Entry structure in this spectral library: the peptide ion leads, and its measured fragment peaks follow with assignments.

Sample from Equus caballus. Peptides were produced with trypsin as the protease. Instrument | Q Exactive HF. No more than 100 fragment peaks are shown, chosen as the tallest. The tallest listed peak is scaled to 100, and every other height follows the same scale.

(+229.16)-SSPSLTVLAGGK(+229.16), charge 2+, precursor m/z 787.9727
    mz 110.072 | y 5
    mz 112.087 | y 2
    mz 115.087 | y 2
    mz 120.081 | y 2
    mz 136.076 | y 7
    mz 158.136 | y 2
    mz 159.133 | y 2
    mz 169.097 | y 2
    mz 173.149 | y 5
    mz 175.119 | y 8
    mz 175.156 | y 4
    mz 176.159 | y 7
    mz 183.149 | y 2
    mz 185.092 | y 3 | label internal SP
    mz 186.153 | y 4
    mz 188.159 | y 8
    mz 201.123 | y 2 | label internal SL
    mz 229.167 | y 2
    mz 230.170 | y 100 | label intact tag
    mz 248.180 | y 36
    mz 273.212 | y 2
    mz 280.165 | y 2
    mz 287.191 | y 2
    mz 289.207 | y 9 | label a1
    mz 299.192 | y 2
    mz 300.155 | y 2
    mz 301.207 | y 3
    mz 301.244 | y 3
    mz 313.243 | y 2
    mz 315.259 | y 7
    mz 317.202 | y 22 | label b1
    mz 329.239 | y 2
    mz 330.270 | y 2
    mz 343.254 | y 11
    mz 358.228 | y 2
    mz 371.192 | y 2
    mz 374.224 | y 2
    mz 376.239 | y 16 | label a2
    mz 376.275 | y 20 | label y1
    mz 381.213 | y 3
    mz 386.223 | y 5 | label b2-H2O
    mz 399.224 | y 3 | label internal PSLT
    mz 404.234 | y 32 | label b2
    mz 414.291 | y 2
    mz 429.301 | y 2
    mz 430.286 | y 2
    mz 433.297 | y 11 | label y2
    mz 442.323 | y 3
    mz 447.313 | y 4
    mz 457.297 | y 4
    mz 473.328 | y 2
    mz 480.283 | y 2
    mz 490.318 | y 30 | label y3
    mz 529.354 | y 2
    mz 539.341 | y 2
    mz 560.324 | y 3 | label a4
    mz 561.355 | y 28 | label y4
    mz 567.313 | y 2
    mz 588.318 | y 11 | label b4
    mz 620.360 | y 2
    mz 657.449 | y 4
    mz 659.441 | y 2
    mz 673.407 | y 8 | label a5
    mz 674.440 | y 26 | label y5
    mz 683.393 | y 2 | label b5-H2O
    mz 701.401 | y 14 | label b5
    mz 728.487 | y 2
    mz 739.455 | y 2
    mz 760.903 | y 1
    mz 765.967 | y 2
    mz 766.468 | y 2
    mz 772.971 | y 4
    mz 773.512 | y 9 | label y6
    mz 774.455 | y 4 | label a6
    mz 775.889 | y 2
    mz 778.976 | y 7 | label precursor-H2O++
    mz 779.932 | y 2
    mz 784.439 | y 4 | label b6-H2O
    mz 802.450 | y 21 | label b6
    mz 822.504 | y 2
    mz 873.523 | y 4 | label a7
    mz 874.557 | y 13 | label y7
    mz 883.510 | y 6 | label b7-H2O
    mz 901.518 | y 15 | label b7
    mz 986.609 | y 2 | label a8
    mz 987.640 | y 4 | label y8
    mz 1014.602 | y 16 | label b8
    mz 1036.551 | y 2
    mz 1074.675 | y 3 | label y9
    mz 1085.638 | y 9 | label b9
    mz 1142.663 | y 3 | label b10
    mz 1171.724 | y 16 | label y10
    mz 1199.685 | y 2 | label b11
    mz 1217.700 | y 2
    mz 1258.759 | y 6 | label y11
    mz 1345.795 | y 4
    mz 1400.820 | y 2
    mz 1402.828 | y 2
    mz 1416.834 | y 8
    mz 1417.831 | y 22
Posterior probability: 99%

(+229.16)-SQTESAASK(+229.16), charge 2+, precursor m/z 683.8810
    mz 112.087 | y 2
    mz 116.071 | y 3
    mz 136.075 | y 5
    mz 149.045 | y 2
    mz 157.133 | y 2
    mz 158.092 | y 3
    mz 158.130 | y 3
    mz 167.056 | y 7
    mz 173.150 | y 4
    mz 175.119 | y 11
    mz 175.156 | y 4
    mz 176.159 | y 12
    mz 186.153 | y 3
    mz 187.071 | y 3
    mz 188.159 | y 10
    mz 213.903 | y 7
    mz 213.912 | y 7
    mz 221.084 | y 4
    mz 225.043 | y 8
    mz 229.166 | y 5
    mz 230.170 | y 100 | label intact tag
    mz 239.095 | y 11
    mz 245.124 | y 3
    mz 248.181 | y 3
    mz 255.145 | y 2
    mz 258.108 | y 3
    mz 264.158 | y 6
    mz 272.171 | y 3
    mz 285.009 | y 4
    mz 289.207 | y 9 | label a1
    mz 293.184 | y 2
    mz 299.062 | y 6
    mz 299.191 | y 2
    mz 302.988 | y 6
    mz 317.202 | y 30 | label b1
    mz 334.227 | y 2
    mz 341.019 | y 4
    mz 355.069 | y 7
    mz 359.028 | y 34
    mz 376.275 | y 20 | label y1
    mz 395.726 | y 4
    mz 400.984 | y 2
    mz 417.265 | y 8 | label a2
    mz 418.995 | y 3
    mz 427.248 | y 3 | label b2-H2O
    mz 429.088 | y 5
    mz 445.261 | y 19 | label b2
    mz 463.307 | y 27 | label y2
    mz 481.750 | y 4
    mz 482.251 | y 6
    mz 497.254 | y 2
    mz 518.313 | y 7 | label a3
    mz 528.297 | y 2 | label b3-H2O
    mz 534.344 | y 22 | label y3
    mz 543.771 | y 3
    mz 546.307 | y 12 | label b3
    mz 558.278 | y 2
    mz 605.380 | y 15 | label y4
    mz 647.357 | y 7 | label a4
    mz 657.340 | y 3 | label b4-H2O
    mz 661.869 | y 9
    mz 665.304 | y 2
    mz 668.876 | y 5
    mz 674.406 | y 3 | label y5-H2O
    mz 674.877 | y 25 | label precursor-H2O++
    mz 675.351 | y 19 | label b4
    mz 675.870 | y 4
    mz 677.670 | y 8
    mz 678.005 | y 4
    mz 678.339 | y 7
    mz 692.414 | y 29 | label y5
    mz 734.387 | y 5 | label a5
    mz 744.374 | y 3 | label b5-H2O
    mz 762.382 | y 21 | label b5
    mz 791.444 | y 2
    mz 803.447 | y 3 | label y6-H2O
    mz 805.424 | y 5 | label a6
    mz 815.409 | y 5 | label b6-H2O
    mz 821.455 | y 14 | label y6
    mz 831.419 | y 3
    mz 833.420 | y 26 | label b6
    mz 876.461 | y 4 | label a7
    mz 904.452 | y 19 | label b7
    mz 922.504 | y 19 | label y7
    mz 937.440 | y 2
    mz 938.441 | y 3
    mz 946.459 | y 3
    mz 963.495 | y 4 | label a8
    mz 991.489 | y 12 | label b8
    mz 1009.497 | y 10
    mz 1032.547 | y 2 | label y8-H2O
    mz 1033.536 | y 5 | label y8-NH3
    mz 1050.564 | y 10 | label y8
    mz 1137.593 | y 21
    mz 1174.593 | y 2
    mz 1190.621 | y 4
    mz 1191.615 | y 12
    mz 1208.631 | y 54
    mz 1209.632 | y 85
    mz 1259.582 | y 2
Posterior probability: 99%

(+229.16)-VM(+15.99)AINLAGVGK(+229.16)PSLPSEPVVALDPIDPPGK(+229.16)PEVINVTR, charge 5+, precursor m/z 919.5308
    mz 110.072 | y 2
    mz 120.081 | y 3
    mz 157.121 | y 2
    mz 167.085 | y 2
    mz 169.132 | y 9 | label internal PV-CO
    mz 171.114 | y 3 | label internal VA
    mz 175.121 | y 5 | label y1
    mz 183.148 | y 6
    mz 185.103 | y 4
    mz 197.129 | y 10 | label internal PV
    mz 198.101 | y 3
    mz 211.141 | y 2
    mz 216.098 | y 2
    mz 230.170 | y 11 | label intact tag
    mz 241.094 | y 4
    mz 242.121 | y 2
    mz 248.181 | y 7
    mz 259.110 | y 2
    mz 268.174 | y 2
    mz 280.166 | y 2
    mz 296.170 | y 9
    mz 300.158 | y 1
    mz 301.237 | y 3
    mz 314.141 | y 5
    mz 316.704 | y 2
    mz 326.171 | y 8 | label internal EPV
    mz 329.238 | y 2 | label b1
    mz 330.701 | y 2
    mz 367.227 | y 4
    mz 376.273 | y 2
    mz 377.171 | y 2
    mz 387.723 | y 3
    mz 399.224 | y 2 | label internal VALD
    mz 406.173 | y 1
    mz 411.194 | y 3
    mz 415.287 | y 2 | label internal GK(+229.16)
    mz 441.197 | y 2 | label internal DPID
    mz 444.265 | y 7
    mz 476.267 | y 1
    mz 478.206 | y 2
    mz 479.784 | y 3
    mz 482.261 | y 2 | label internal PSLPS
    mz 508.294 | y 2
    mz 510.264 | y 3
    mz 512.642 | y 4 | label y12+++
    mz 521.185 | y 3
    mz 547.310 | y 2 | label b3
    mz 570.348 | y 2
    mz 571.371 | y 3
    mz 593.276 | y 3
    mz 595.341 | y 3 | label internal PVVALD
    mz 596.375 | y 2
    mz 609.370 | y 4
    mz 611.306 | y 2 | label internal PSLPSE
    mz 660.396 | y 3 | label b4
    mz 661.369 | y 2
    mz 669.413 | y 2
    mz 671.406 | y 3 | label y10++
    mz 701.430 | y 1 | label y6
    mz 712.457 | y 2
    mz 719.932 | y 10 | label y11++
    mz 732.962 | y 5
    mz 740.453 | y 2
    mz 750.971 | y 2
    mz 759.450 | y 2 | label y12-H2O++
    mz 759.949 | y 3 | label y12-NH3++
    mz 764.467 | y 2
    mz 764.968 | y 19 | label b11++
    mz 767.958 | y 4
    mz 768.459 | y 100 | label y12++
    mz 774.442 | y 8 | label b5
    mz 825.010 | y 1
    mz 825.971 | y 3 | label y13++
    mz 857.010 | y 4 | label b13++
    mz 867.548 | y 2
    mz 881.550 | y 3
    mz 887.522 | y 4 | label b6
    mz 899.554 | y 4
    mz 904.543 | y 2 | label b14-H2O++
    mz 908.499 | y 2
    mz 913.552 | y 15 | label b14++
    mz 927.526 | y 6 | label y8
    mz 931.040 | y 14 | label y15++
    mz 957.218 | y 2
    mz 957.551 | y 4
    mz 978.884 | y 2
    mz 988.554 | y 3 | label y16++
    mz 1005.595 | y 2 | label b16++
    mz 1006.125 | y 2
    mz 1015.581 | y 4 | label b8
    mz 1025.583 | y 2
    mz 1038.116 | y 4
    mz 1056.119 | y 2
    mz 1061.111 | y 2 | label b17-H2O++
    mz 1068.930 | y 2
    mz 1069.613 | y 2
    mz 1070.116 | y 14 | label b17++
    mz 1168.177 | y 3 | label b19++
    mz 1378.787 | y 2
    mz 1535.912 | y 5 | label y12
Posterior probability: 99%

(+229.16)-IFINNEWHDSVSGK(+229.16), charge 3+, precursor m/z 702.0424
    mz 110.072 | y 100 | label imm(H)
    mz 120.081 | y 9 | label imm(F)
    mz 136.076 | y 5
    mz 141.066 | y 2
    mz 156.077 | y 2
    mz 159.092 | y 41 | label imm(W)
    mz 166.061 | y 3
    mz 169.097 | y 2
    mz 173.149 | y 6
    mz 175.119 | y 5
    mz 176.160 | y 3
    mz 181.108 | y 3
    mz 186.153 | y 2
    mz 188.159 | y 3
    mz 199.108 | y 6
    mz 201.087 | y 3
    mz 201.123 | y 3
    mz 202.082 | y 4
    mz 225.098 | y 2 | label internal HD-CO
    mz 229.093 | y 2 | label internal NN
    mz 230.170 | y 62 | label intact tag
    mz 235.119 | y 2
    mz 242.150 | y 6
    mz 244.093 | y 2 | label internal NE
    mz 248.181 | y 25
    mz 253.093 | y 15 | label internal HD
    mz 254.150 | y 3
    mz 255.109 | y 2
    mz 270.145 | y 13
    mz 282.144 | y 5
    mz 283.103 | y 2
    mz 296.151 | y 2 | label internal WH-CO
    mz 299.171 | y 2
    mz 301.114 | y 2
    mz 301.243 | y 2
    mz 315.259 | y 8 | label a1
    mz 324.145 | y 5 | label internal WH
    mz 329.238 | y 5
    mz 340.125 | y 2 | label internal HDS
    mz 343.254 | y 16 | label b1
    mz 345.197 | y 15
    mz 353.182 | y 3
    mz 355.069 | y 3
    mz 358.136 | y 2 | label internal NNE
    mz 359.028 | y 2
    mz 365.238 | y 2
    mz 370.734 | y 4
    mz 376.275 | y 27 | label y1
    mz 399.188 | y 10
    mz 430.286 | y 5
    mz 433.297 | y 38 | label y2
    mz 439.172 | y 3 | label internal WHD
    mz 447.312 | y 3
    mz 458.281 | y 16
    mz 470.756 | y 2 | label y7-H2O++
    mz 479.761 | y 8 | label y7++
    mz 489.359 | y 5
    mz 490.322 | y 20 | label b2
    mz 499.259 | y 2
    mz 504.334 | y 3
    mz 520.329 | y 33 | label y3
    mz 544.330 | y 3
    mz 558.344 | y 6
    mz 561.356 | y 15
    mz 575.412 | y 3 | label a3
    mz 586.339 | y 45
    mz 603.405 | y 22 | label b3
    mz 619.397 | y 11 | label y4
    mz 657.413 | y 5
    mz 659.466 | y 4
    mz 662.325 | y 3
    mz 664.361 | y 4
    mz 665.369 | y 5
    mz 670.364 | y 12
    mz 681.733 | y 2
    mz 684.430 | y 5
    mz 685.408 | y 22
    mz 688.419 | y 2 | label y5-H2O
    mz 699.853 | y 8 | label b9++
    mz 706.429 | y 27 | label y5
    mz 717.449 | y 12 | label b4
    mz 734.863 | y 3 | label b10-NH3++
    mz 735.401 | y 2
    mz 736.407 | y 2
    mz 740.461 | y 5
    mz 741.465 | y 7
    mz 743.370 | y 4 | label b10++
    mz 803.447 | y 2 | label y6-H2O
    mz 803.498 | y 3 | label a5
    mz 821.456 | y 33 | label y6
    mz 831.492 | y 14 | label b5
    mz 833.421 | y 2
    mz 903.526 | y 2
    mz 904.529 | y 4
    mz 905.530 | y 5
    mz 932.540 | y 12 | label a6
    mz 958.515 | y 11 | label y7
    mz 960.535 | y 34 | label b6
    mz 1118.617 | y 5 | label a7
    mz 1146.615 | y 10 | label b7
Posterior probability: 99%

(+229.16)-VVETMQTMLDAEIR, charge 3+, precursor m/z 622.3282
    mz 110.072 | y 7
    mz 112.076 | y 2
    mz 116.071 | y 2
    mz 120.081 | y 12
    mz 136.076 | y 3
    mz 140.070 | y 2
    mz 149.074 | y 2
    mz 156.113 | y 3
    mz 157.097 | y 8
    mz 158.092 | y 7 | label y1-NH3
    mz 159.076 | y 3 | label internal DA-CO
    mz 167.081 | y 4
    mz 171.091 | y 3
    mz 175.108 | y 2
    mz 175.119 | y 26 | label y1
    mz 181.145 | y 3
    mz 184.108 | y 5
    mz 185.092 | y 2
    mz 186.087 | y 4
    mz 187.071 | y 2 | label internal DA
    mz 194.092 | y 4
    mz 195.076 | y 5
    mz 197.128 | y 2
    mz 201.087 | y 4 | label internal AE
    mz 205.100 | y 13 | label internal TM-CO
    mz 212.103 | y 9 | label internal QT-H2O
    mz 213.086 | y 11
    mz 215.139 | y 3
    mz 217.136 | y 6
    mz 225.198 | y 3
    mz 226.118 | y 4
    mz 229.118 | y 5 | label internal VE
    mz 230.113 | y 3 | label internal QT
    mz 230.170 | y 22 | label intact tag
    mz 233.095 | y 7 | label internal TM
    mz 248.180 | y 8
    mz 250.119 | y 3
    mz 260.106 | y 3 | label internal MQ
    mz 271.176 | y 11 | label y2-NH3
    mz 279.178 | y 2
    mz 285.155 | y 5
    mz 288.190 | y 2
    mz 288.203 | y 45 | label y2
    mz 300.155 | y 4 | label internal LDA
    mz 301.243 | y 11 | label a1
    mz 306.068 | y 3
    mz 306.699 | y 5
    mz 316.113 | y 8 | label internal DAE
    mz 326.116 | y 3
    mz 329.238 | y 26 | label b1
    mz 343.143 | y 3 | label internal TMQ-H2O
    mz 348.217 | y 2
    mz 360.158 | y 3 | label internal MLD
    mz 361.153 | y 2 | label internal TMQ
    mz 371.176 | y 4
    mz 372.219 | y 2
    mz 376.275 | y 11
    mz 382.207 | y 2
    mz 398.239 | y 3
    mz 400.219 | y 2 | label y3-NH3
    mz 400.312 | y 4 | label a2
    mz 417.245 | y 5 | label y3
    mz 428.307 | y 24 | label b2
    mz 429.197 | y 5 | label internal LDAE
    mz 488.282 | y 52 | label y4
    mz 489.359 | y 2
    mz 500.770 | y 4
    mz 509.776 | y 2
    mz 528.291 | y 4
    mz 529.355 | y 6 | label a3
    mz 529.768 | y 2 | label y9-H2O++
    mz 557.349 | y 59 | label b3
    mz 586.282 | y 2 | label y5-NH3
    mz 586.374 | y 2
    mz 603.309 | y 37 | label y5
    mz 614.370 | y 11
    mz 614.406 | y 3
    mz 630.402 | y 13 | label a4
    mz 640.386 | y 30 | label b4-H2O
    mz 657.396 | y 3
    mz 658.396 | y 100 | label b4
    mz 716.393 | y 41 | label y6
    mz 761.444 | y 7 | label a5
    mz 771.425 | y 7 | label b5-H2O
    mz 789.437 | y 28 | label b5
    mz 806.463 | y 3
    mz 814.486 | y 2
    mz 847.433 | y 24 | label y7
    mz 847.490 | y 2
    mz 890.501 | y 2
    mz 904.452 | y 2
    mz 917.495 | y 15 | label b6
    mz 930.470 | y 4 | label y8-H2O
    mz 948.480 | y 22 | label y8
    mz 1000.531 | y 9 | label b7-H2O
    mz 1018.541 | y 3 | label b7
    mz 1041.503 | y 4
    mz 1058.531 | y 2 | label y9-H2O
    mz 1059.519 | y 8 | label y9-NH3
    mz 1076.540 | y 5 | label y9
Posterior probability: 99%